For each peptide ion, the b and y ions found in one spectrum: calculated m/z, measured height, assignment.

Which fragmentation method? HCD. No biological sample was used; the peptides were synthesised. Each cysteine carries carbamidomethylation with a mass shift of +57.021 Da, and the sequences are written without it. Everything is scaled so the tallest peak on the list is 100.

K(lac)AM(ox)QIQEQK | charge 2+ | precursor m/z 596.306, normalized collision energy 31
147.1128   77.0 y1
272.1605   100.0 b2
275.1714   38.0 y2
323.1819   2.3 y5^2
404.2140   31.4 y3
419.1959   54.9 b3
459.2235   5.7 b7^2
460.7289   26.7 y7^2
496.2475   25.4 y8^2
532.2725   93.8 y4
547.2545   39.5 b4
645.3566   50.1 y5
660.3385   31.4 b5
773.4152   51.8 y6
788.3971   18.0 b6
917.4397   4.6 b7
920.4506   61.0 y7
991.4877   51.3 y8

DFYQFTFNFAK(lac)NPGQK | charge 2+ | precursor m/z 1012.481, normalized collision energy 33
147.1128   8.5 y1
263.1026   26.7 b2
275.1714   4.7 y2
332.1928   9.3 y3
426.1660   15.8 b3
429.2456   100.0 y4
543.2885   33.3 y5
554.2245   5.9 b4
701.2930   3.4 b5
743.4046   15.9 y6
814.4418   16.3 y7
961.5101   14.1 y8
1075.5531   12.8 y9
1222.6215   9.4 y10
1323.6692   19.0 y11
1470.7375   7.7 y12

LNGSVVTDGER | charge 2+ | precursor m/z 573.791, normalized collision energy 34
175.1190   100.0 y1
228.1343   24.4 b2
285.1557   5.2 b3
361.1830   38.5 y3
372.1878   4.2 b4
476.2100   9.2 y4
570.3246   4.8 b6
577.2576   41.7 y5
676.3260   72.3 y6
775.3945   38.5 y7
862.4265   33.5 y8
919.4479   58.8 y9
1033.4908   23.2 y10

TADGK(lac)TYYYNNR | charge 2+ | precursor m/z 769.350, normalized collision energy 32
173.0921   50.5 b2
175.1190   68.2 y1
288.1190   38.2 b3
289.1619   9.4 y2
345.1405   8.1 b4
403.2048   42.7 y3
545.2566   13.2 b5
566.2681   58.5 y4
568.2507   5.6 b9^2
646.3043   1.9 b6
718.8257   9.4 y11^2
729.3315   52.0 y5
809.3676   7.3 b7
892.3948   94.5 y6
993.4424   100.0 y7
1193.5586   25.7 y8
1249.5371   1.8 b10
1250.5801   16.2 y9
1365.6069   30.3 y10

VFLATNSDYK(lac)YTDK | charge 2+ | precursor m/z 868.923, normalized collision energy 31
147.1128   16.2 y1
247.1441   100.0 b2
262.1397   9.2 y2
360.2282   35.7 b3
363.1874   14.8 y3
431.2653   4.1 b4
502.7322   0.2 y7^2
526.2507   26.7 y4
603.2697   0.3 y9^2
689.3121   1.5 y11^2
726.3668   17.4 y5
733.3879   3.8 b7
745.8541   1.7 y12^2
819.3883   0.2 y13^2
848.4149   6.5 b8
889.4302   11.0 y6
1004.4571   7.0 y7
1091.4891   15.5 y8
1205.5321   8.1 y9
1306.5797   21.4 y10
1374.6576   0.1 b11
1377.6168   21.5 y11
1475.7053   0.1 b12
1490.7009   7.2 y12
1637.7693   0.1 y13

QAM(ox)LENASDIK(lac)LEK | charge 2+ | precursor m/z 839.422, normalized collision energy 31
147.1128   100.0 y1
200.1030   45.8 b2
276.1554   74.8 y2
347.1384   35.3 b3
389.2395   57.3 y3
460.2224   11.8 b4
589.2650   4.8 b5
589.3555   75.6 y4
666.3563   4.2 y11^2
702.4396   31.2 y5
703.3079   8.9 b6
766.3691   4.5 b13^2
774.3451   20.6 b7
775.3925   13.0 y13^2
817.4666   29.7 y6
904.4986   32.5 y7
975.5357   15.2 y8
1089.4882   3.1 b10
1089.5786   86.6 y9
1218.6212   78.5 y10
1331.7053   36.0 y11
1478.7407   7.7 y12